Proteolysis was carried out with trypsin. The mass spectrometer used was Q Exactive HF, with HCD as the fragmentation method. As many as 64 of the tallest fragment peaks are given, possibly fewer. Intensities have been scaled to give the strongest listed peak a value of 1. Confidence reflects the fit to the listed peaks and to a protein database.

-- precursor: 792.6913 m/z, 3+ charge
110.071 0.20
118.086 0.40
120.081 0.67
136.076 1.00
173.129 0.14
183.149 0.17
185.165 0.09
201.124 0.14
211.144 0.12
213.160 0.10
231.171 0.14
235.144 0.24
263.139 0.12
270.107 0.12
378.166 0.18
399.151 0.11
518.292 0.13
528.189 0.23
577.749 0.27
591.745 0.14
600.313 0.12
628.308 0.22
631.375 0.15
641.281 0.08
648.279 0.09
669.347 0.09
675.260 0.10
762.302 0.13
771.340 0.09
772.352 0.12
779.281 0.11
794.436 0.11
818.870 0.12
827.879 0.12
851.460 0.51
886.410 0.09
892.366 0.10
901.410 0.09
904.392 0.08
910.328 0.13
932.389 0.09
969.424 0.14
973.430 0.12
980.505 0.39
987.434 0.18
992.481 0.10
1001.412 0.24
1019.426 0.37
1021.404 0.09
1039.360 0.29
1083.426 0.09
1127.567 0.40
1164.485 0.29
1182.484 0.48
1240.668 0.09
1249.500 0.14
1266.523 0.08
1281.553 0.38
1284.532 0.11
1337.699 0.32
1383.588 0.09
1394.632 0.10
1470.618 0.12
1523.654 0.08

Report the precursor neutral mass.
Subtract 1.00728 from the m/z and multiply the result by 3: 2375.052 Da.

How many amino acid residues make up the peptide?
A total of 19 residues.

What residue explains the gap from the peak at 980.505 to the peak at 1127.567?
It works out to 147.062, which fits phenylalanine (F) (residue mass 147.068).

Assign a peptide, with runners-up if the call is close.
KC[Carbamidomethyl]C[Carbamidomethyl]ESNMEPLFEGYIETLR - near certain

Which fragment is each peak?
120.081 = imm. F | 136.076 = imm. Y | 518.292 = y4+ | 631.375 = y5+ | 669.347 = y11++ | 779.281 = b6+ | 794.436 = y6+ | 851.460 = y7+ | 910.328 = b7+ | 980.505 = y8+ | 1039.360 = b8+ | 1127.567 = y9+ | 1240.668 = y10+ | 1249.500 = b10+ | 1337.699 = y11+

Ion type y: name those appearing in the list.
y4, y5, y6, y7, y8, y9, y10 and y11.